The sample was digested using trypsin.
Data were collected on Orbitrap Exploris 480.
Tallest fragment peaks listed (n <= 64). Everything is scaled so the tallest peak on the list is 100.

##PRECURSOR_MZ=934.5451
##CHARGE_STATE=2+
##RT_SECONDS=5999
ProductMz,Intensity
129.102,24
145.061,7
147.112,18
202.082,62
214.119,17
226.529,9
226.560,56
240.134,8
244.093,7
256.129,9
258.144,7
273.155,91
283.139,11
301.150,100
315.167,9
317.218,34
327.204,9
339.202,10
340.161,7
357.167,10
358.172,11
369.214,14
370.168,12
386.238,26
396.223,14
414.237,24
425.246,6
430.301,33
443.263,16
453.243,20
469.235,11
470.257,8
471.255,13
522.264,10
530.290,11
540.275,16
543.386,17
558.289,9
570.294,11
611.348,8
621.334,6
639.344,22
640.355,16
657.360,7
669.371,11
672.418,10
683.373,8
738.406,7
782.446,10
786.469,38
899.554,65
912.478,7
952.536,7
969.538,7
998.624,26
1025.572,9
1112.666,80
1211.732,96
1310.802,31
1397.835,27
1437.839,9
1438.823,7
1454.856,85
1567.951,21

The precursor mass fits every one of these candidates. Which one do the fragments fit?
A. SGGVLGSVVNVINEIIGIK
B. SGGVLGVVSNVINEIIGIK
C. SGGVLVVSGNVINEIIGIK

It's A: SGGVLGSVVNVINEIIGIK.

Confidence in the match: high, 99%
Labelled peaks: 301.150 -> b4; 1211.732 -> y11; 273.155 -> a4; 1454.856 -> y14; 1112.666 -> y10; 899.554 -> y8; 202.082 -> b3; 786.469 -> y7; 317.218 -> y3; 430.301 -> y4; 1310.802 -> y12; 1397.835 -> y13; 386.238 -> a5; 998.624 -> y9; 129.102 -> y1-H2O; 414.237 -> b5; 639.344 -> b8-H2O; 1567.951 -> y15; 453.243 -> b6-H2O; 147.112 -> y1; 543.386 -> y5; 214.119 -> int. VN; 540.275 -> b7-H2O; 443.263 -> a6; 396.223 -> b5-H2O; 471.255 -> b6; 530.290 -> a7; 283.139 -> b4-H2O; 327.204 -> int. NVI; 558.289 -> b7; 1437.839 -> y14-NH3; 240.134 -> int. LGS-H2O; 470.257 -> int. INEI; 244.093 -> int. NE; 969.538 -> b11; 258.144 -> int. LGS; 657.360 -> b8; 738.406 -> b9-H2O; 145.061 -> b2